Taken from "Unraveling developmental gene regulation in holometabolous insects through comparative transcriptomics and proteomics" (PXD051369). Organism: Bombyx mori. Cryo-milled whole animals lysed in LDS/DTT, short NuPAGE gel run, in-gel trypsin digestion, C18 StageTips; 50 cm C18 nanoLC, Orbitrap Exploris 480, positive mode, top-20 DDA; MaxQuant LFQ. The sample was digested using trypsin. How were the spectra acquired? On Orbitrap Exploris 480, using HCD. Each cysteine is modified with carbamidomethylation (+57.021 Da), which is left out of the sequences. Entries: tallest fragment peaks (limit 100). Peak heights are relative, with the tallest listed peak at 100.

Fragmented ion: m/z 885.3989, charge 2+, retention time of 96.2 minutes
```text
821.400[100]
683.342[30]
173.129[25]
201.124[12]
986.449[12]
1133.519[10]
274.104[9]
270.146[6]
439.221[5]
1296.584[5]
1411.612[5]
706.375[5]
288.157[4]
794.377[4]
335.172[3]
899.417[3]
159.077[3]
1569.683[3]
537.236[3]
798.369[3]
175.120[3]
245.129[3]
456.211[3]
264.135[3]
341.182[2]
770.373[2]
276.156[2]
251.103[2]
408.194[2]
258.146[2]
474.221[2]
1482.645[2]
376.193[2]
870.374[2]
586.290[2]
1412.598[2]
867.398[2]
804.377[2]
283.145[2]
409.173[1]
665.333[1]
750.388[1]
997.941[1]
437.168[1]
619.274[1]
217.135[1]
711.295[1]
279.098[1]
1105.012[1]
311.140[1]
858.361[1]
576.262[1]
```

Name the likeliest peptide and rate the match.
1. SLSADYFSTDPFYEK, probability 0.99

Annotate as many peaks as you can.
159.077: internal SA, 173.129: a2, 201.124: b2, 217.135: internal PF-CO, 245.129: internal PF, 251.103: internal DY-CO, 258.146: y2-H2O, 270.146: b3-H2O, 274.104: internal SAD, 276.156: y2, 279.098: internal DY, 283.145: internal YF-CO, 288.157: b3, 311.140: internal YF, 341.182: b4-H2O, 408.194: internal PFY, 437.168: internal SADY, 439.221: y3, 456.211: b5-H2O, 474.221: b5, 537.236: internal PFYE, 586.290: y4, 619.274: b6-H2O, 665.333: y5-H2O, 683.342: y5, 798.369: y6, 899.417: y7, 986.449: y8, 1133.519: y9, 1296.584: y10, 1411.612: y11, 1482.645: y12, 1569.683: y13

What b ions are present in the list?
b2, b3 and b5.